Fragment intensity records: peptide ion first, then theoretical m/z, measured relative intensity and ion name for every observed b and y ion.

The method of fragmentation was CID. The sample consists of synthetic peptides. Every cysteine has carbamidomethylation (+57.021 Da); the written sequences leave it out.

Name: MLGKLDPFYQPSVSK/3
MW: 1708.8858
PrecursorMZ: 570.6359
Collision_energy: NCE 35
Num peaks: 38
167.110 1 y3²⁺
234.145 3 y2
245.132 12 b2
259.153 4 y5²⁺
272.170 1 b5²⁺
302.153 1 b3
323.182 2 y6²⁺
329.683 2 b6²⁺
333.213 1 y3
378.210 2 b7²⁺
404.714 29 y7²⁺
420.245 2 y4
430.248 4 b4
451.744 29 b8²⁺
478.248 1 y8²⁺
517.298 80 y5
526.774 22 y9²⁺
533.276 38 b9²⁺
543.332 4 b5
584.288 2 y10²⁺
597.305 57 b10²⁺
645.357 32 y6
658.359 15 b6
689.347 2 b12²⁺
704.877 1 y12²⁺
733.388 100 y13²⁺
738.881 3 b13²⁺
755.412 5 b7
782.397 10 b14²⁺
789.930 48 y14²⁺
808.420 39 y7
902.480 26 b8
955.488 1 y8
1052.541 2 y9
1065.544 5 b9
1167.568 1 y10
1193.602 2 b10
1280.652 1 y11

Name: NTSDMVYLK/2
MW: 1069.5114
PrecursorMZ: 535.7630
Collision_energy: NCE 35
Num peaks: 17
216.098 28 b2
260.197 4 y2
303.130 2 b3
327.188 1 y5²⁺
418.157 2 b4
423.260 12 y3
428.218 1 y7²⁺
478.742 12 y8²⁺
522.329 5 y4
549.197 1 b5
648.266 6 b6
653.369 4 y5
768.396 17 y6
811.329 3 b7
855.428 100 y7
924.413 4 b8
956.476 1 y8

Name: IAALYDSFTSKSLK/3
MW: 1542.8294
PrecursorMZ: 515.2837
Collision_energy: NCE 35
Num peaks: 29
147.113 1 y1
174.118 1 y3²⁺
185.128 8 b2
256.166 3 b3
260.197 1 y2
332.205 1 y6²⁺
347.229 1 y3
369.250 2 b4
405.740 1 y7²⁺
449.256 3 y8²⁺
475.324 1 y4
506.769 3 y9²⁺
532.313 1 b5
562.356 1 y5
588.301 15 y10²⁺
644.843 12 y11²⁺
647.340 1 b6
663.404 1 y6
680.361 100 y12²⁺
699.369 1 b13²⁺
715.880 31 y13²⁺
734.372 1 b7
810.472 1 y7
881.440 1 b8
897.504 1 y8
1012.531 1 y9
1069.520 1 b10
1175.594 1 y10
1288.678 1 y11

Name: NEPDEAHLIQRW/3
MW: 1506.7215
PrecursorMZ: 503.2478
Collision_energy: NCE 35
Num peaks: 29
181.103 1 y2²⁺
205.097 1 y1
244.093 8 b2
245.132 1 y3²⁺
341.146 1 b3
358.216 1 y5²⁺
361.198 1 y2
397.159 1 b7²⁺
426.746 1 y6²⁺
453.701 1 b8²⁺
456.173 1 b4
462.264 2 y7²⁺
489.257 1 y3
510.243 1 b9²⁺
526.785 1 y8²⁺
574.273 1 b10²⁺
584.299 2 y9²⁺
585.215 1 b5
602.341 1 y4
632.825 100 y10²⁺
652.323 1 b11²⁺
656.252 1 b6
697.347 1 y11²⁺
715.425 1 y5
793.311 1 b7
852.484 1 y6
906.395 1 b8
923.521 1 y7
1052.564 1 y8

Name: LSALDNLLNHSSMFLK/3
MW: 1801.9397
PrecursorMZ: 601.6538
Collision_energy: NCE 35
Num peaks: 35
201.123 5 b2
204.136 1 y3²⁺
260.197 1 y2
272.160 2 b3
313.173 1 y5²⁺
385.245 2 b4
407.265 1 y3
425.218 1 y7²⁺
482.239 3 y8²⁺
500.271 2 b5
538.306 7 y4
538.781 7 y9²⁺
546.296 3 b10²⁺
589.812 14 b11²⁺
614.314 1 b6
625.338 1 y5
633.328 1 b12²⁺
652.345 10 y11²⁺
709.858 32 y12²⁺
712.370 1 y6
727.398 1 b7
766.401 28 y13²⁺
772.382 3 b14²⁺
801.919 100 y14²⁺
828.924 2 b15²⁺
840.483 1 b8
845.435 44 y15²⁺
849.429 1 y7
954.525 1 b9
963.472 1 y8
1076.556 1 y9
1091.584 1 b10
1178.616 1 b11
1303.683 1 y11
1543.757 1 b14

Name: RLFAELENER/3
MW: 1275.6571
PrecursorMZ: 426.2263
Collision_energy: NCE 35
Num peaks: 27
152.584 1 y2²⁺
175.119 5 y1
209.606 3 y3²⁺
244.653 4 b4²⁺
270.192 4 b2
274.127 9 y4²⁺
304.162 8 y2
309.174 14 b5²⁺
330.669 50 y5²⁺
365.716 53 b6²⁺
395.190 5 y6²⁺
417.261 31 b3
418.204 70 y3
430.237 1 b7²⁺
430.709 1 y7²⁺
487.259 5 b8²⁺
488.298 25 b4
504.243 4 y8²⁺
547.247 82 y4
551.780 4 b9²⁺
560.785 1 y9²⁺
617.341 100 b5
660.331 21 y5
730.425 17 b6
789.374 1 y6
859.467 1 b7
860.411 1 y7

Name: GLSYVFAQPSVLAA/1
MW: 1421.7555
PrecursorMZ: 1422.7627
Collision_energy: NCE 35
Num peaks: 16
421.208 1 b4
520.277 6 b5
557.329 23 y6
667.345 13 b6
685.388 10 y7
738.382 12 b7
756.425 4 y8
866.441 46 b8
903.493 6 y9
963.493 6 b9
1002.562 3 y10
1050.526 11 b10
1149.594 56 b11
1165.625 1 y11
1262.678 71 b12
1333.715 100 b13

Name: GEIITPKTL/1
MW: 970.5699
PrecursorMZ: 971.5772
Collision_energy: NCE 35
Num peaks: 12
300.155 3 b3
361.245 6 y3
413.239 2 b4
458.297 100 y4
514.287 12 b5
559.345 25 y5
611.340 2 b6
672.429 11 y6
739.435 4 b7
785.513 21 y7
840.483 52 b8
914.556 1 y8

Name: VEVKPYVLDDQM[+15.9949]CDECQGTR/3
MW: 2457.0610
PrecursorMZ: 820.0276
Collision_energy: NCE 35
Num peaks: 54
229.118 2 b2
231.127 1 y4²⁺
276.167 8 y2
277.171 1 b5²⁺
311.142 1 y5²⁺
328.187 12 b3
333.188 53 y3
375.664 1 y6²⁺
408.237 1 b7²⁺
456.282 11 b4
461.247 46 y4
464.779 3 b8²⁺
513.192 20 y8²⁺
522.292 8 b9²⁺
553.334 3 b5
579.806 7 b10²⁺
586.710 68 y9²⁺
621.277 91 y5
643.835 26 b11²⁺
650.739 32 y10²⁺
708.253 49 y11²⁺
716.398 31 b6
717.353 70 b12²⁺
750.320 46 y6
765.766 51 y12²⁺
797.368 40 b13²⁺
815.466 1 b7
854.881 47 b14²⁺
865.347 59 y7
871.843 5 y14²⁺
919.403 49 b15²⁺
928.550 59 b8
953.374 3 y15²⁺
999.418 30 b16²⁺
1001.901 68 y16²⁺
1025.378 100 y8
1043.577 41 b9
1063.447 72 b17²⁺
1065.948 11 y17²⁺
1091.958 21 b18²⁺
1115.482 39 y18²⁺
1142.482 40 b19²⁺
1158.604 32 b10
1172.413 41 y9
1180.004 3 y19²⁺
1286.663 35 b11
1300.471 4 y10
1415.498 5 y11
1433.698 7 b12
1530.525 4 y12
1643.609 1 y13
1708.756 1 b14
1837.798 1 b15
1997.829 1 b16

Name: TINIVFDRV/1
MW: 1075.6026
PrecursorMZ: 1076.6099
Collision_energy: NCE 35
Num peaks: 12
329.182 20 b3
389.214 3 y3
442.266 25 b4
536.283 9 y4
541.334 16 b5
635.351 8 y5
688.403 7 b6
748.435 18 y6
803.430 6 b7
862.478 13 y7
959.531 100 b8
975.562 8 y8

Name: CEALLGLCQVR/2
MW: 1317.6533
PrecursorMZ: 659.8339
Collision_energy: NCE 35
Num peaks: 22
274.187 3 y2
290.081 7 b2
338.184 1 y5²⁺
361.118 26 b3
402.246 5 y3
423.237 1 y7²⁺
474.202 24 b4
479.779 1 y8²⁺
515.297 1 y9²⁺
562.277 27 y4
587.286 34 b5
644.307 7 b6
675.361 12 y5
732.382 100 y6
757.391 14 b7
845.466 45 y7
917.422 4 b8
958.550 15 y8
1029.587 14 y9
1045.480 3 b9
1144.549 12 b10
1158.630 1 y10

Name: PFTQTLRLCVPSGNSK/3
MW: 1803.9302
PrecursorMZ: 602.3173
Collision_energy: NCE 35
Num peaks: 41
203.108 1 y4²⁺
234.145 1 y2
245.128 7 b2
295.151 4 y6²⁺
344.685 1 y7²⁺
346.176 2 b3
348.188 1 y3
405.209 1 y4
422.737 4 b7²⁺
424.700 1 y8²⁺
474.235 2 b4
479.279 1 b8²⁺
481.242 1 y9²⁺
492.241 1 y5
559.293 14 y10²⁺
559.295 14 b9²⁺
575.282 3 b5
589.294 24 y6
608.829 1 b10²⁺
615.835 7 y11²⁺
657.355 3 b11²⁺
666.359 12 y12²⁺
688.362 8 y7
688.366 8 b6
700.871 1 b12²⁺
730.388 16 y13²⁺
780.912 100 y14²⁺
786.404 2 b14²⁺
829.920 2 b15²⁺
844.468 2 b7
848.393 2 y8
854.446 28 y15²⁺
957.552 1 b8
961.477 2 y9
1117.578 1 y10
1117.582 1 b9
1216.651 2 b10
1230.662 1 y11
1331.710 1 y12
1400.735 1 b12
1457.757 1 b13